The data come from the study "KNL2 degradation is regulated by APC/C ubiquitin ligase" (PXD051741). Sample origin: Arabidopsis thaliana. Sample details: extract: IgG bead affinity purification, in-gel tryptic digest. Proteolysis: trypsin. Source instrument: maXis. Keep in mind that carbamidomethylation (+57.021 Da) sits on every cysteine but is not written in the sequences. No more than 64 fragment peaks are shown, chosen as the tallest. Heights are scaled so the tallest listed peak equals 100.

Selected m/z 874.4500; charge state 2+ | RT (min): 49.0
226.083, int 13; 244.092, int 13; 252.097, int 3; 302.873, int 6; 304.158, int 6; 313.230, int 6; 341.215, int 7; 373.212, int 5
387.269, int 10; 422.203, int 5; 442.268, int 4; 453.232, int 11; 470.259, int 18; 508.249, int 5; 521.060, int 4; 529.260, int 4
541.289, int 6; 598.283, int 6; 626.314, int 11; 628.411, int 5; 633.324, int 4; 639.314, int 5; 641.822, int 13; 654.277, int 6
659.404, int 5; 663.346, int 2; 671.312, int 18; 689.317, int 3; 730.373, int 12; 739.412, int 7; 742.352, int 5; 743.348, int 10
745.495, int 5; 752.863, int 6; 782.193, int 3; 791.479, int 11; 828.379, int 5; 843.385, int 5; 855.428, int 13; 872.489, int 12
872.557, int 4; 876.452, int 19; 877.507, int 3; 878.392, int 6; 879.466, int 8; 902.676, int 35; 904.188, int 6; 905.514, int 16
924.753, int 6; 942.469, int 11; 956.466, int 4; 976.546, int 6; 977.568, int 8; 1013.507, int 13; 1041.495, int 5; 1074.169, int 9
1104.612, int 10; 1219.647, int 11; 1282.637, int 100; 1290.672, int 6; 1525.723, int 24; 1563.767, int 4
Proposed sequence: ALSDAADQANYGLAVLR, 0.99
Elemental formula: C75H122N22O26
Precursor error: -2.6 ppm
Measured neutral mass: 1746.885 Da
Assigned peaks: 905.514: y8, 791.479: y7, 1219.647: y11, 1104.612: y10, 387.269: y3, 976.546: y9, 1290.672: y12, 843.385: b9, 628.411: y6, 529.260: b6, 1563.767: y15